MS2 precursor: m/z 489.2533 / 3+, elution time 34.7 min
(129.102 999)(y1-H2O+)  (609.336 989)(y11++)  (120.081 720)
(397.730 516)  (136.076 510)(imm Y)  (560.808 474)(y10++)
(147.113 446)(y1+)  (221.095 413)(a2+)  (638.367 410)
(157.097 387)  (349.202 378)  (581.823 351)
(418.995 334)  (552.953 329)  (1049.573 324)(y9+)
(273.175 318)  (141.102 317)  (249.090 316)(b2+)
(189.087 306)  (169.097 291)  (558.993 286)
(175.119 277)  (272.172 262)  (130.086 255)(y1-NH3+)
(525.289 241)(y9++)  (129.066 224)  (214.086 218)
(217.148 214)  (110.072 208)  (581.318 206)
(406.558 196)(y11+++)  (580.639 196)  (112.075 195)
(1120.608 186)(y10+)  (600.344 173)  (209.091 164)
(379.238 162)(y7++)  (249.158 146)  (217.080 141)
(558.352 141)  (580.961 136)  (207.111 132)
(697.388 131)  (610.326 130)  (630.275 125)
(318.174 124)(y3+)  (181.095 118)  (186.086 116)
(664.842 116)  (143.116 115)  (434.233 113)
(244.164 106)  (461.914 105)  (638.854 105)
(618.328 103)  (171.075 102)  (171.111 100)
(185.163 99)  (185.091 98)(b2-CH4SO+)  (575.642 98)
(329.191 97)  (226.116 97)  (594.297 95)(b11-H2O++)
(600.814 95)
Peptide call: M[+15.9949]TPAYEIRAVGNK [confident]
Elemental formula: C63H104N18O20S | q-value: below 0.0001 | From protein: ATP-dependent RNA helicase A (Dhx9, O70133) | Protein positions: 17-29 | Taxon: Mus musculus | Neutral mass: 1464.738 Da | Stretches of unproven order: M1-T2, Y5-E6, I7-V10, G11-N12

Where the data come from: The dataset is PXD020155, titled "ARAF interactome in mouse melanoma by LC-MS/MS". Derived from Mus musculus. The study asks which proteins bind ARAF in NRAS-mutated mouse melanoma cells. Endogenous ARAF was immunoprecipitated from ARAF-only cells (BRAF and CRAF double knockout, 5 replicates) and from control cells with shRNA knockdown of ARAF (4 replicates). The immune complexes were compared by label-free quantitative LC-MS/MS. Sample details: strain: NRAS-mutated mouse melanoma cells; material: cultured melanoma cells; medium: HAM F-12 with 10% fetal bovine serum; extract: anti-ARAF immunoprecipitation, on-bead tryptic digest. Proteins were proteolysed with trypsin. MS instrument: Q Exactive HF-X | fragmentation: HCD.